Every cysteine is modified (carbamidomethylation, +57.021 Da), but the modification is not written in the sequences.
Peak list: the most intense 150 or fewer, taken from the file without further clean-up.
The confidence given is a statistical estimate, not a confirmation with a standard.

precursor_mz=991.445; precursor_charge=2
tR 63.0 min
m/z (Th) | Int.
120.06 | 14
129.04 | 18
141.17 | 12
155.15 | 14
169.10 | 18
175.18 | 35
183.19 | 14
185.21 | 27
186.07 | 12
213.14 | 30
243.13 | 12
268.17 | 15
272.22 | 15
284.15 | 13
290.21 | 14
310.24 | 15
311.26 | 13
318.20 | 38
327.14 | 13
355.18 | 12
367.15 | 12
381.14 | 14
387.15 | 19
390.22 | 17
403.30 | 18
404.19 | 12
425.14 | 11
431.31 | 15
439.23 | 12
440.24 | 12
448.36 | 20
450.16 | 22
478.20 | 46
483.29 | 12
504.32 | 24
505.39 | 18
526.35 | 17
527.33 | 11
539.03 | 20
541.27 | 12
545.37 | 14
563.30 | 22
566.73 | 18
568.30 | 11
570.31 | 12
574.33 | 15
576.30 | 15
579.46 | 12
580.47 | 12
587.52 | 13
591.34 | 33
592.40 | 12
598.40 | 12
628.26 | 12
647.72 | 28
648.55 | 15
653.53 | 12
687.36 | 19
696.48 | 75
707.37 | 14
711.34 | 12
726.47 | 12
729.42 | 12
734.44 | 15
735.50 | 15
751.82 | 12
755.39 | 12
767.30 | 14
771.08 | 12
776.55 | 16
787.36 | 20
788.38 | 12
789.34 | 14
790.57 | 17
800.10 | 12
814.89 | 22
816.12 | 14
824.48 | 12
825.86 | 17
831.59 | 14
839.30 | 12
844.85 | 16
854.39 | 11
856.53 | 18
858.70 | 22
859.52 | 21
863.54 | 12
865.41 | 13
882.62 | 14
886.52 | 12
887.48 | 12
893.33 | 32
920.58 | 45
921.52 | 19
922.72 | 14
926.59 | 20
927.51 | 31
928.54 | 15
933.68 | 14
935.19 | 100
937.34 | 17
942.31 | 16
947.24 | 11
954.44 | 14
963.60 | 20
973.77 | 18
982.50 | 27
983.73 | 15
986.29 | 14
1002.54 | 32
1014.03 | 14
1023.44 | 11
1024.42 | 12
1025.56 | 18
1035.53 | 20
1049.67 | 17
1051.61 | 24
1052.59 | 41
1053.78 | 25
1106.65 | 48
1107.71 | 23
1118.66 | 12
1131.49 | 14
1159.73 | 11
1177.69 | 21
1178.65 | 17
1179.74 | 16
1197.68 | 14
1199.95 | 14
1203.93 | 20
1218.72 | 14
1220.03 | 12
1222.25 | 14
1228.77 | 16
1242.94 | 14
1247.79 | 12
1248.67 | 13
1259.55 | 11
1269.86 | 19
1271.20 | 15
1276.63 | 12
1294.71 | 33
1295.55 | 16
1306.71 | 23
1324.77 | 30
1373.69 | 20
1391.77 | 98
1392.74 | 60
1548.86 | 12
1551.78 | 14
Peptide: IPGYCPPGDCFAAADGSVK
ID confidence: high, 99%
Elemental formula: C86H128N22O28S2; Theoretical neutral mass: 1980.8710 Da; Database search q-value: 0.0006; Measured neutral mass: 1980.875 Da
Interpreted peaks: 120.06 Imm-F, 183.19 a(2), 268.17 b(3), 390.22 y(4), 403.30 a(4), 431.31 b(4), 563.30 a(5), 576.30 y(6), 591.34 b(5), 592.40 b(5)+i, 696.48 y(14)²⁺, 824.48 b(8)-H2O, 865.41 y(9), 935.19 y(18)²⁺, 982.50 prec-H2O²⁺, 1025.56 y(10), 1197.68 y(12), 1294.71 y(13), 1295.55 y(13)+i, 1391.77 y(14), 1392.74 y(14)+i, 1551.78 y(15)

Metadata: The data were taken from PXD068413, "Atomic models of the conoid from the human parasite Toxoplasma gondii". In terms of species, the sample is from Toxoplasma gondii. The protein sample was treated with trypsin for digestion. Acquisition instrument: Orbitrap Eclipse. Fragment tolerance: 0.5 m/z.